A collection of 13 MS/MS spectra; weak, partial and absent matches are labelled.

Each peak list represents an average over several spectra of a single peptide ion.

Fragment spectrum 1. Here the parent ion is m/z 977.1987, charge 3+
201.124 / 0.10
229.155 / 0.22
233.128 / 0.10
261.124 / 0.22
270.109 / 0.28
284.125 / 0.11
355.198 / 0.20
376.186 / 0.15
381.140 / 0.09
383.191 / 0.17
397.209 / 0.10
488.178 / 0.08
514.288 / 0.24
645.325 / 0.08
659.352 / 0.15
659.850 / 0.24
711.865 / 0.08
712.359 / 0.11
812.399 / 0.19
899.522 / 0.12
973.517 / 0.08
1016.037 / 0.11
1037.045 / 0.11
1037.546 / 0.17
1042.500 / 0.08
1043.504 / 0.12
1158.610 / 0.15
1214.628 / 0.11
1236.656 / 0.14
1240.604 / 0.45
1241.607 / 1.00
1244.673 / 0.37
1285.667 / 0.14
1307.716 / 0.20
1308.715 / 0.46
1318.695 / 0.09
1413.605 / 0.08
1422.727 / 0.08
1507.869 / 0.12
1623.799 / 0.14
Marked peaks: y9+ 899.522, y12+ +DAE 1214.628, y13+ +A 1285.667, y14+ +H 1422.727, y14++ 711.865, b14+ 1507.869, b19++ 1016.037, y4-NH3++ 201.124, y22-NH3++ 1158.610, y14++ iso1 712.359
Interpretation: ALIMAPTRELAVQIHADAEPLAEATGLK
Reliability: possible

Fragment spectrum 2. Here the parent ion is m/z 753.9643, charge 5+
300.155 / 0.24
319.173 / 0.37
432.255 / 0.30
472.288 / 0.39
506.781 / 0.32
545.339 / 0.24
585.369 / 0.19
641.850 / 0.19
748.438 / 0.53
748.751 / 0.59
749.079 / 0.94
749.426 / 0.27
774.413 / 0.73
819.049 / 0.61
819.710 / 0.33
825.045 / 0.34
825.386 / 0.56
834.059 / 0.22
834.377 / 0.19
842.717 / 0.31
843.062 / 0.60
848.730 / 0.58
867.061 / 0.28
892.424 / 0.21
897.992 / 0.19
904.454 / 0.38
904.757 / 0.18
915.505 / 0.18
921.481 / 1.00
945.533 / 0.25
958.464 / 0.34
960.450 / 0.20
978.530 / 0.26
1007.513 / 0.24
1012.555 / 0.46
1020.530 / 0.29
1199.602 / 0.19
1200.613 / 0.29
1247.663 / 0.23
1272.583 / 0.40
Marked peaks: y3+ +GSR 319.173, y4+ +L 432.255, y5+ +I 545.339, y7+ +ND 774.413, y8+ +F 921.481, y9+ +V 1020.530, b24+++ 825.045, b25++ +A 1272.583, b25+++ 848.730, b26+++ +M 892.424, y8-NH3+ 904.454, int LAD 300.155, b24+++ iso1 825.386
Interpretation: ADKSLEANN[Deamidated]GHDGTWIAHPGLADTAMAVFNDILGSR
Reliability: likely
Next best: ADKSLEAN[Deamidated]NGHDGTWIAHPGLADTAMAVFNDILGSR (unlikely)
Taxon: Escherichia coli

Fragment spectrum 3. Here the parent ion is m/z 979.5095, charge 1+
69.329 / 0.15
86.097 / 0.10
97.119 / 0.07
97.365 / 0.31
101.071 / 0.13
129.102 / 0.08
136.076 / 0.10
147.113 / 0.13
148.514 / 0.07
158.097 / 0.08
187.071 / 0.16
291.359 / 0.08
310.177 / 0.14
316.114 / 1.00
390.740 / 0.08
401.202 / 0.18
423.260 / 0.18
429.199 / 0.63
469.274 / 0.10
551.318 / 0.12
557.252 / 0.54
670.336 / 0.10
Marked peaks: y1+ +K 147.113, y2+ +Y 310.177, y3+ +I 423.260, y4+ +Q 551.318, b2+ +AD 187.071, b3+ +E 316.114, b4+ +I 429.199, b5+ +Q 557.252, b6+ +I 670.336, y1-H2O+ 129.102, a4+ 401.202, L/I immonium 86.097, Q immonium 101.071, Y immonium 136.076
Interpretation: ADEIQIYK
Reliability: confident
Taxon: Escherichia coli

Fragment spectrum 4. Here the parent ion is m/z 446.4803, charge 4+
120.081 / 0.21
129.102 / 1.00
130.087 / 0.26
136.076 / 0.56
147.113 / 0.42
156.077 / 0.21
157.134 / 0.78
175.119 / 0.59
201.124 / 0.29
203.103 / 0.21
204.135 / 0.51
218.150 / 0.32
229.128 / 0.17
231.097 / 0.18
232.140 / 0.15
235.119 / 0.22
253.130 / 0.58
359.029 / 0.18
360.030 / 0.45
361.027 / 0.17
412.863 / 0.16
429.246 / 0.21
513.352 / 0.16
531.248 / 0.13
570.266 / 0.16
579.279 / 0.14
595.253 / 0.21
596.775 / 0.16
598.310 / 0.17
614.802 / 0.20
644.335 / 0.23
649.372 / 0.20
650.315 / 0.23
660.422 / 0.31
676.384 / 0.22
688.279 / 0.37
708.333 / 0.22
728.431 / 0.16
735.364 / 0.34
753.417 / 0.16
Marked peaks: y1+ +R 175.119, y5+ 598.310, y6+ +H 735.364, y10++ 579.279, y11++ +A 614.802, y12++ +A 650.315, y10-H2O++ 570.266, a2+ 157.134
Interpretation: ALADIAAGEHVHAHNTR
Reliability: probable

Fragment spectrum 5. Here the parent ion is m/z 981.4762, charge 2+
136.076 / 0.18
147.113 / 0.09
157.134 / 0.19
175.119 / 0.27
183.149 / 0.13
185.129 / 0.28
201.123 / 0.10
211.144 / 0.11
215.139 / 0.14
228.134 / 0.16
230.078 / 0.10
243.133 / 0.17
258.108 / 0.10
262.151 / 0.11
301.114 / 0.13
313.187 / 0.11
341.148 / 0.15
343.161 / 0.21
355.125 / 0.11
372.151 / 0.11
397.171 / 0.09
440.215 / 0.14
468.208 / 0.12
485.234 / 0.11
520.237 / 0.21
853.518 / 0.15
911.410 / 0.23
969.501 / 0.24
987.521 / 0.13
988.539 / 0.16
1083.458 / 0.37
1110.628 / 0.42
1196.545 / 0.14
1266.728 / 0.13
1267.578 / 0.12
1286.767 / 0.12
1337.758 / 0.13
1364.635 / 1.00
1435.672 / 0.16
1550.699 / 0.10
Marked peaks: y1+ +R 175.119, y2+ +S 262.151, y4+ +EE 520.237, y7+ +YLD 911.410, y9+ +GD 1083.458, y10+ +L 1196.545, y11+ +A 1267.578, y12+ +P 1364.635, y13+ +A 1435.672, y14+ +D 1550.699, b2+ +AL 185.129, a2+ 157.134, int LN 228.134, int ND 230.078, int NDA 301.114, int LND 343.161, Y immonium 136.076
Interpretation: ALLNDAPALGDYLDEESR
Reliability: confident
Taxon: Escherichia coli

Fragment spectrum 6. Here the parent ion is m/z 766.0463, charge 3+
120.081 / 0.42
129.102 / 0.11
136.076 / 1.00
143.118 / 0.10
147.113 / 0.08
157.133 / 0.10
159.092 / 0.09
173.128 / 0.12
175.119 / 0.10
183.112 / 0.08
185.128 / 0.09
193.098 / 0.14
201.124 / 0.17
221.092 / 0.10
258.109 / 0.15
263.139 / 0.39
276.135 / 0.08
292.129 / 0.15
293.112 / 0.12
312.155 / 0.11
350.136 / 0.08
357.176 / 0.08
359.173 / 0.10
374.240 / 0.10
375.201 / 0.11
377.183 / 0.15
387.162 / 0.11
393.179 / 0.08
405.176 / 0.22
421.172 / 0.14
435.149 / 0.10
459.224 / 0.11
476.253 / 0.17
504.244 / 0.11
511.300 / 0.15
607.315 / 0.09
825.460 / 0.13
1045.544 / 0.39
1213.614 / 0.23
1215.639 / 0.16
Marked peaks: y1+ +K 147.113, y3+ +NL 374.240, y4+ +H 511.300, y7+ +SNL 825.460, y9+ +GY 1045.544, y11+ +GI 1215.639, b3+ +AGY 292.129, b4+ +E 421.172, y1-H2O+ 129.102, a4+ 393.179, int AI-CO 157.133, int AI 185.128, int GY-CO 193.098, int GY 221.092, int YE 293.112, int GYE 350.136, int FGIG 375.201, int DDFG 435.149, F immonium 120.081, Y immonium 136.076
Interpretation: AGYEVAIDDFGIGYSNLHNLK
Reliability: probable
Taxon: Escherichia coli

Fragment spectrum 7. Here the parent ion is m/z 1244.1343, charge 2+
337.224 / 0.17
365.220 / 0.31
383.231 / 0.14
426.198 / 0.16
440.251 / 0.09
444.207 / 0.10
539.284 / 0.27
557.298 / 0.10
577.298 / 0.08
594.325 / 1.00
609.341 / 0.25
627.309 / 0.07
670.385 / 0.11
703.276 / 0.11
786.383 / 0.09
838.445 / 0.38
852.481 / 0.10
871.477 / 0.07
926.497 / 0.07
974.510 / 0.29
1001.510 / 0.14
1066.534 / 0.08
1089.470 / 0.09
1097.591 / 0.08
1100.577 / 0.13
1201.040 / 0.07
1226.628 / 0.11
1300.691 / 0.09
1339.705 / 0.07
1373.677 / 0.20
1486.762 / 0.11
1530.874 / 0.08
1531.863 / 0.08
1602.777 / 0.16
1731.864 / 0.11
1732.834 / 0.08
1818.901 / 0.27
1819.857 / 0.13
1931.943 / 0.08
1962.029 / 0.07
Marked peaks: y13+ 1373.677, y14+ +L 1486.762, y17+ +GST 1731.864, y18+ +S 1818.901
Interpretation: [Acetyl]-ADITLISGSTLGGAEYVAEHLAEK
Reliability: possible

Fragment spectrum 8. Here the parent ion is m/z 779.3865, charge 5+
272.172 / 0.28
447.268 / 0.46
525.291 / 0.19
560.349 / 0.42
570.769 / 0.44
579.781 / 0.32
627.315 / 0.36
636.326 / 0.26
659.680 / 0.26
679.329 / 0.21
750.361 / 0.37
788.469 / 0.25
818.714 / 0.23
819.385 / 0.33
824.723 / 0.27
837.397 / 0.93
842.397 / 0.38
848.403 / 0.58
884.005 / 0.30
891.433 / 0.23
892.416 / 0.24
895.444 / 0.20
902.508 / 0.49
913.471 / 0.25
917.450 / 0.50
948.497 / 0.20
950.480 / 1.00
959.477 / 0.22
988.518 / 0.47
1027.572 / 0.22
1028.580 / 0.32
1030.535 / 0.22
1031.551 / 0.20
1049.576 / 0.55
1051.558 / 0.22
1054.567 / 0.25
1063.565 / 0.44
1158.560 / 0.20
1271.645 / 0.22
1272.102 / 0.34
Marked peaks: y4+ 447.268, y5+ +L 560.349, y7+ +DI 788.469, y8+ +N 902.508, y9+ +F 1049.576, y9++ 525.291, y19++ 988.518, b24+++ 824.723, b25++ +A 1272.102, b25+++ 848.403
Interpretation: ADKSLEANNGHDGTWIAHPGLADTAMAVFNDILGSRK
Reliability: possible

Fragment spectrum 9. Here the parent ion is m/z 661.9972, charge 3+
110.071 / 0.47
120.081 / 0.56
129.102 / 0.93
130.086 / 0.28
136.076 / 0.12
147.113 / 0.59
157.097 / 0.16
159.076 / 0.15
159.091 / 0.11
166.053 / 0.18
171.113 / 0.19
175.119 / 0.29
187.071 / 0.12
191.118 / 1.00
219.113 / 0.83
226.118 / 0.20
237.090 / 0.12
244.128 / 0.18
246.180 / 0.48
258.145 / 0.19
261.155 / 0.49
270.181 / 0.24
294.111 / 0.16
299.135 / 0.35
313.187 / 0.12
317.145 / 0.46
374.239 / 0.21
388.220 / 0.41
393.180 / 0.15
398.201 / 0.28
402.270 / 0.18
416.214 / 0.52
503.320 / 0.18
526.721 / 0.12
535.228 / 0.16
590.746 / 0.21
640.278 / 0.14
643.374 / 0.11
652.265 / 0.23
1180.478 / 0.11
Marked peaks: y1+ +K 147.113, y2+ +N 261.155, y3+ +L 374.239, b2+ +AF 219.113, y1-H2O+ 129.102, y1-NH3+ 130.086, y2-NH3+ 244.128, a2+ 191.118, int PSK 313.187, H immonium 110.071, F immonium 120.081
Interpretation: AFIPSKDEEHNN[Deamidated]QVLNK
Reliability: possible
Next best: AFIPSKDEEHN[Deamidated]NQVLNK (possible)
Taxon: Escherichia coli

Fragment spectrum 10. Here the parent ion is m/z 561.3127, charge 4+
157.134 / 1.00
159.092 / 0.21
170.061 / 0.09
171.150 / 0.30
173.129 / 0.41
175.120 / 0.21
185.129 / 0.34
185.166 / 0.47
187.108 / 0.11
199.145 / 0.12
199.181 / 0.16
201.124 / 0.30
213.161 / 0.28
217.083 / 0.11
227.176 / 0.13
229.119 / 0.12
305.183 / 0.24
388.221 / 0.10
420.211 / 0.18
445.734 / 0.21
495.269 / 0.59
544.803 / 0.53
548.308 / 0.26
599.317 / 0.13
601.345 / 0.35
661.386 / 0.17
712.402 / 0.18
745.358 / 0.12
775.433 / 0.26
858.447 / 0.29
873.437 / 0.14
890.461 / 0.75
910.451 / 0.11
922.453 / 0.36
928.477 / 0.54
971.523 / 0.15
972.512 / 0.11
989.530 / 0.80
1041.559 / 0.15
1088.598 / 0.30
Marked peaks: y3+ +GTK 305.183, y4+ +D 420.211, y5+ +K 548.308, y6+ +L 661.386, y7+ +N 775.433, y7++ 388.221, y8+ +D 890.461, y8++ 445.734, y9+ +V 989.530, y9++ 495.269, y10+ +V 1088.598, y10++ 544.803, y11++ +L 601.345, b2+ +AL 185.129, b6+ 599.317, b7+ +I 712.402, b9+ +TD 928.477, b10+ +I 1041.559, y8-NH3+ 873.437, y9-H2O+ 971.523, a2+ 157.134, int VV-CO 171.150, int LV-CO 185.166, int VV 199.145, int IL-CO 199.181, int DI-CO 201.124, int LV 213.161, int TD 217.083, int IL 227.176, int DI 229.119, y9-H2O+ iso1 972.512
Interpretation: ALNDKGITDILVVDNLKDGTK
Reliability: confident
Taxon: Escherichia coli

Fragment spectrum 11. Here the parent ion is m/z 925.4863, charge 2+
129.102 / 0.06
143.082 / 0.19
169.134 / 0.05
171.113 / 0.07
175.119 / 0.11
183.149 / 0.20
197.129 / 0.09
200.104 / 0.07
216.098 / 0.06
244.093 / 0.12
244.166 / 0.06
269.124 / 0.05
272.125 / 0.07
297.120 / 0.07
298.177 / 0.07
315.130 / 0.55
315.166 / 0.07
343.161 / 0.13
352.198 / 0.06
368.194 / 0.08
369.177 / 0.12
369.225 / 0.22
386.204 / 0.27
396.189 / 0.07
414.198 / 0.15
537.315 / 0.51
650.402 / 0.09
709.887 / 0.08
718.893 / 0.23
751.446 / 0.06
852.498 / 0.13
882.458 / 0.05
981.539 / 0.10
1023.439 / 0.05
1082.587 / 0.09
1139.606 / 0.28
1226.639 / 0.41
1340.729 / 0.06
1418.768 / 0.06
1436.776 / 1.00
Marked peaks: y1+ +R 175.119, y3+ +PP 369.225, y5+ +PA 537.315, y6+ +L 650.402, y7+ +T 751.446, y8+ +T 852.498, y9+ +E 981.539, y10+ +T 1082.587, y11+ +G 1139.606, y12+ +S 1226.639, y14+ +PL 1436.776, y14++ 718.893, b2+ +AA 143.082, b3+ +G 200.104, b4+ +D 315.130, b5+ +V 414.198, y3-NH3+ 352.198, y14-H2O+ 1418.768, y14-H2O++ 709.887, b4-H2O+ 297.120, b5-H2O+ 396.189, a5+ 386.204, int VP-CO 169.134, int VP 197.129, int AGD 244.093, int GDV 272.125, int PLS 298.177, int AGDV 343.161, int GDVP 369.177
Interpretation: AAGDVPLSGTETTLPAPPR
Reliability: confident

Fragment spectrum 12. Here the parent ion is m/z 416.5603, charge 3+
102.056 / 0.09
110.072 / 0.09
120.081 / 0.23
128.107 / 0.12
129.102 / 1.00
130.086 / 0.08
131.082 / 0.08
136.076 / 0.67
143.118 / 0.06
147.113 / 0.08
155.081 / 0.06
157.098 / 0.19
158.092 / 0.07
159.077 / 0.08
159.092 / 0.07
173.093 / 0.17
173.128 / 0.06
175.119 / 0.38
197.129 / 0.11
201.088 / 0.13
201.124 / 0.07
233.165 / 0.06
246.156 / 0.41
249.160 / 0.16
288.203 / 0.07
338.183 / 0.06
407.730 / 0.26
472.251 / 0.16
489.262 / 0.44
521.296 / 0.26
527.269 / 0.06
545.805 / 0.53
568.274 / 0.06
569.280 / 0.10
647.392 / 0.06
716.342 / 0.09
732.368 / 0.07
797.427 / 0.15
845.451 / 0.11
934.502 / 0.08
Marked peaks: y1+ +K 147.113, y6+ 647.392, y9+ +SAE 934.502, b2+ +AE 201.088, y1-H2O+ 129.102, y1-NH3+ 130.086, a2+ 173.093, E immonium 102.056
Interpretation: AEISAEGMALKK
Reliability: probable
Taxon: Escherichia coli

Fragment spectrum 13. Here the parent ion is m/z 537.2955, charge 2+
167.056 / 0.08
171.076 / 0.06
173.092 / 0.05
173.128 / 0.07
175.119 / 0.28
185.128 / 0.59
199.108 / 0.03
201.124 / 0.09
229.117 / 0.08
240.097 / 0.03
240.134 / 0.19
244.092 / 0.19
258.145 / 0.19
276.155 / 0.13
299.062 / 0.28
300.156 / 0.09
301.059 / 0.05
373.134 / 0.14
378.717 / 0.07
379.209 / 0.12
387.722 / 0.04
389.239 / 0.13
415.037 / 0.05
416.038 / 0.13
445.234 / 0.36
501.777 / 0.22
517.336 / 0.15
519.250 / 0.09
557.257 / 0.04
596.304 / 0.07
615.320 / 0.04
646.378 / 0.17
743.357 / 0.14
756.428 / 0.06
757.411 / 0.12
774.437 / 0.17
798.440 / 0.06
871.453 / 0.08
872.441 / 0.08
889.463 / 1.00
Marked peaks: y2+ +EK 276.155, y3+ +L 389.239, y4+ +K 517.336, y5+ +E 646.378, y6+ +Q 774.437, y6++ 387.722, y7+ +D 889.463, y7++ 445.234, y8++ +I 501.777, b2+ +AI 185.128, b3+ +D 300.156, b5+ +QE 557.257, b7+ +KL 798.440, y2-H2O+ 258.145, y6-H2O+ 756.428, y6-NH3+ 757.411, y6-H2O++ 378.717, y6-NH3++ 379.209, y7-H2O+ 871.453, y7-NH3+ 872.441, int ID-CO 201.124, int ID 229.117, int DQ 244.092, int DQE 373.134
Interpretation: AIDQEKLEK
Reliability: confident
Taxon: Escherichia coli

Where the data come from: Species sampled: Escherichia coli. Dissociation method: HCD.